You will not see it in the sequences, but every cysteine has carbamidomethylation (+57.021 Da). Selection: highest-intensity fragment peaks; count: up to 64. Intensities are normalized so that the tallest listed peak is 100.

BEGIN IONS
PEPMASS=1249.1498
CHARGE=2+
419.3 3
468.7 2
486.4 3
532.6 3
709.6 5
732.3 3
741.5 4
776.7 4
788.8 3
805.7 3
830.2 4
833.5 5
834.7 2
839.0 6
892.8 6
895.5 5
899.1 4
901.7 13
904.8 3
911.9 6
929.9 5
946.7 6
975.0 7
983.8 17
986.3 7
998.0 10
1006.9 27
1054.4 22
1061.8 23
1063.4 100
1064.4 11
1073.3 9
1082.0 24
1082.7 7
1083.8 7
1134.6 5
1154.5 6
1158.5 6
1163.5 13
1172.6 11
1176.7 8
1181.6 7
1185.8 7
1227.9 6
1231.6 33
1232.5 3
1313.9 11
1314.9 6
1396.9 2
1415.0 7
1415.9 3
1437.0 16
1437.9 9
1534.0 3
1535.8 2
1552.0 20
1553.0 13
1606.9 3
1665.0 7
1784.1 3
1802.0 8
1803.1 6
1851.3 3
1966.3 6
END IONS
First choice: SAVDLPIHLHTHDTSGNGLLTYK[Label:13C(6)15N(2)] (confidence 99%)
Molecular formula: C104[13C]6H173N29[15N]2O35
Monoisotopic mass: 2496.2852 Da
Bond coverage: 12 of 22
Source protein: Pyruvate carboxylase (pycA, A0A0H3JRU9)
Position in protein: 732-754
Taxon: Staphylococcus aureus
Measured neutral mass: 2496.285 Da
Order not shown by the fragments: S1-D4, P6-I7, T14-L19, T21-Y22
Ions assigned: {"419.3": "y3", "486.4": "b5", "532.6": "y4", "776.7": "y14++", "805.7": "a8", "833.5": "b8", "834.7": "b8 iso1", "901.7": "y16++", "946.7": "b9", "983.8": "b19++", "998.0": "y18-H2O++", "1006.9": "y18++", "1054.4": "y19-H2O++", "1061.8": "y10", "1063.4": "y19++", "1082.0": "b21-H2O++", "1163.5": "b22-H2O++", "1172.6": "b22++", "1176.7": "y11", "1313.9": "y12", "1314.9": "y12 iso1", "1396.9": "y13-H2O", "1415.0": "y13", "1415.9": "y13 iso1", "1437.0": "b13", "1437.9": "b13 iso1", "1534.0": "y14-H2O", "1552.0": "y14", "1553.0": "y14 iso1", "1606.9": "b15-H2O", "1665.0": "y15", "1784.1": "y16-H2O", "1802.0": "y16", "1803.1": "y16 iso1", "1966.3": "b19"}

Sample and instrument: Species sampled: Staphylococcus aureus subsp. aureus str. Newman. Sample conditions: strain: Newman; material: cells; medium: chemically defined medium without methionine; treatment: methionine addition after methionine deprivation; dose: 10 mM methionine. The digesting enzyme was trypsin. Fragments were measured at unit resolution, so match them within 0.5 m/z.